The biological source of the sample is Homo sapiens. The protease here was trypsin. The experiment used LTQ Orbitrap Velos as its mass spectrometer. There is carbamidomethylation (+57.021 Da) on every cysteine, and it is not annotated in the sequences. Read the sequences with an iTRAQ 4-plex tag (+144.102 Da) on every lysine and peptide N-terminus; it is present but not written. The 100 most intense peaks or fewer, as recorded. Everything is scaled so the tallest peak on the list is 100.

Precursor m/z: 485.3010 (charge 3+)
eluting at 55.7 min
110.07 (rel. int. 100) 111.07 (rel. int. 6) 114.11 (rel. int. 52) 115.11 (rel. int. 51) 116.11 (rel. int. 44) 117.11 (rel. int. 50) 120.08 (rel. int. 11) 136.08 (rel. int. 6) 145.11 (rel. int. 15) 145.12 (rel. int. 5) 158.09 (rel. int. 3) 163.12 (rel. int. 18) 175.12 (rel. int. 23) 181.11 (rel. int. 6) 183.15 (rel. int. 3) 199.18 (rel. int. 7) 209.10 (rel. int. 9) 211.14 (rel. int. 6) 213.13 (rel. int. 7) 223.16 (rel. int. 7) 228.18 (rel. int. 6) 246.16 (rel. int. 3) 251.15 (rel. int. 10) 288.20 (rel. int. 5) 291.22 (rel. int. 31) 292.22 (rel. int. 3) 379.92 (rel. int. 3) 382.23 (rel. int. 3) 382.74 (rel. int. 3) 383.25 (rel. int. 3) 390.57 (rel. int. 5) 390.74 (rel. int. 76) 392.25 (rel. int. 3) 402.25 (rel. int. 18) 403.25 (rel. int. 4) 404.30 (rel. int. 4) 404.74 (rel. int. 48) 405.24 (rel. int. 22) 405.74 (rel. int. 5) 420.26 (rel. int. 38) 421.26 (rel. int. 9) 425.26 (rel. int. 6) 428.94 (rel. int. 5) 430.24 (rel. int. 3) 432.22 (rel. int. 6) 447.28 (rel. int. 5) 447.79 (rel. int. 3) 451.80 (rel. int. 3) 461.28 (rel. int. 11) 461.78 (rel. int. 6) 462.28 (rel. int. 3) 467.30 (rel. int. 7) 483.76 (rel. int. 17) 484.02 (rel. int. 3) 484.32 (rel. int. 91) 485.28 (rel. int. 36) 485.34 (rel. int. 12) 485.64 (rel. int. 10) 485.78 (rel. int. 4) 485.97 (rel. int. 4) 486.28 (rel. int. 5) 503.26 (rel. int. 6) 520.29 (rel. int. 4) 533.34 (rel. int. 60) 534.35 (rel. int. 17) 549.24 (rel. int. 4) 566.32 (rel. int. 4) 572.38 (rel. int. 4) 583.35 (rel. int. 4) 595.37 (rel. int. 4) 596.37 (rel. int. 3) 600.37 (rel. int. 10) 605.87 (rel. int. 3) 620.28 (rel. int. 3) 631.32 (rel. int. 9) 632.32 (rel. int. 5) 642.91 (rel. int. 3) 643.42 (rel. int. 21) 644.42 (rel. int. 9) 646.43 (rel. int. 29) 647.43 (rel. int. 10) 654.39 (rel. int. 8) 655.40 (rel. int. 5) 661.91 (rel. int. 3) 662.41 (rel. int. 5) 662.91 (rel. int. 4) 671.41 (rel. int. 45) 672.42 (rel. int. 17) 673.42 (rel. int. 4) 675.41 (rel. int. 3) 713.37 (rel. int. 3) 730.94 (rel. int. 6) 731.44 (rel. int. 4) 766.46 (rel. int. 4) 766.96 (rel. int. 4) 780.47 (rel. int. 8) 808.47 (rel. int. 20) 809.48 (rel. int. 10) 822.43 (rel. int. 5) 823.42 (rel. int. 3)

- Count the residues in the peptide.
  Its length is 9 residues.

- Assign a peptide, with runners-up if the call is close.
  RLWAHLIEK [firm]

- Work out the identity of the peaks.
  y1+: 291.22
y2+: 420.26
y3+: 533.34
y4+: 646.43
y5++: 392.25
b3+: 600.37
b4+: 671.41
b5+: 808.47
b5++: 404.74
b6++: 461.28
y2-H2O+: 402.25
y5-NH3+: 766.46
b3-NH3+: 583.35
b4-NH3+: 654.39
a3+: 572.38
a4+: 643.42
a5+: 780.47
int(AH-CO): 181.11
int(AH): 209.10
int(HL-CO): 223.16
int(HL): 251.15
immonium H: 110.07
reporter ion: 114.11
reporter ion: 115.11
reporter ion: 116.11
reporter ion: 117.11
immonium H 13C: 111.07
y1+ 13C: 292.22
y2-H2O+ 13C: 403.25
b5++ 13C: 405.24
b5++ 13C2: 405.74
y2+ 13C: 421.26
b6++ 13C: 461.78
b6++ 13C2: 462.28
y3+ 13C: 534.35
a4+ 13C: 644.42
y4+ 13C: 647.43
b4+ 13C: 672.42
b4+ 13C2: 673.42
b5+ 13C: 809.48

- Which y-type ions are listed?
  y1, y2, y3, y4 and y5.

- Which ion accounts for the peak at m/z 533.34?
  The ion observed at m/z 533.34 is y3+. It represents the last 3 residues (IEK), charge 1+.

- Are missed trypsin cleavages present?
  Number missed: 1, directly after R1.

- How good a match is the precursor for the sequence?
  Theoretical m/z 485.3009; mass error +0.2 ppm.